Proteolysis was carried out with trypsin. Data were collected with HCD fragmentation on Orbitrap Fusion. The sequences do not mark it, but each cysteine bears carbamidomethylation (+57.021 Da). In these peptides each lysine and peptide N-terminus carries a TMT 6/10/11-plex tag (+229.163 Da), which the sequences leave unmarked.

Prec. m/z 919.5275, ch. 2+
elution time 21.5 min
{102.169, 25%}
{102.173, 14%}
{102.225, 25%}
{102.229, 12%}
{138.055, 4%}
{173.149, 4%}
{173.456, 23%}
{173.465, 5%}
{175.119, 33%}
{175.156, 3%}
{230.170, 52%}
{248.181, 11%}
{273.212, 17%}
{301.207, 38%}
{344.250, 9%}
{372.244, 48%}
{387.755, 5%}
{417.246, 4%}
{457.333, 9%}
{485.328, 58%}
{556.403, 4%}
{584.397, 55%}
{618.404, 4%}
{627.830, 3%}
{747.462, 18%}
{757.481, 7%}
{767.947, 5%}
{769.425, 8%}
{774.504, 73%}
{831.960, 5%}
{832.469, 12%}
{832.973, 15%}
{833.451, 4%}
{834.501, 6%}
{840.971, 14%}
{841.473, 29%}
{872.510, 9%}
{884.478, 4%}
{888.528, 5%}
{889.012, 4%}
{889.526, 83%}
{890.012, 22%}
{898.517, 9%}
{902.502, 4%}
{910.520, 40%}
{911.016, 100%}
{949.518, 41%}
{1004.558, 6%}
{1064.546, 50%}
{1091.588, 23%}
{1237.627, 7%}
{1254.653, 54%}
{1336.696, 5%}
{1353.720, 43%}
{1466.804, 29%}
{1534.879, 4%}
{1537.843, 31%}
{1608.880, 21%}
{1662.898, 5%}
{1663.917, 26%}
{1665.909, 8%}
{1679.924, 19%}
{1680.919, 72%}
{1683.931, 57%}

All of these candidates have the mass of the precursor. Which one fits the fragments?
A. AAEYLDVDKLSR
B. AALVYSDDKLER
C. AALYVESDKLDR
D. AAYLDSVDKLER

Candidate B: AALVYSDDKLER.

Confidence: 99%
Interpreted peaks:
* 175.12 = y1
* 230.17 = cleaved tag
* 273.21 = a1
* 301.21 = b1
* 344.25 = a2
* 372.24 = b2
* 417.25 = y3
* 457.33 = a3
* 485.33 = b3
* 556.40 = a4
* 584.40 = b4
* 627.83 = y8²⁺
* 747.46 = b5
* 757.48 = y4-NH3
* 767.95 = b10²⁺
* 769.43 = y11²⁺
* 774.50 = y4
* 832.47 = b11²⁺
* 832.97 = b11²⁺ 13C
* 872.51 = y5-NH3
* 889.53 = y5
* 910.52 = precursor-H2O²⁺
* 911.02 = precursor-NH3²⁺
* 949.52 = b7
* 1004.56 = y6
* 1064.55 = b8
* 1091.59 = y7
* 1237.63 = y8-NH3
* 1254.65 = y8
* 1336.70 = y9-NH3
* 1353.72 = y9
* 1466.80 = y10
* 1534.88 = b10
* 1537.84 = y11
* 1663.92 = b11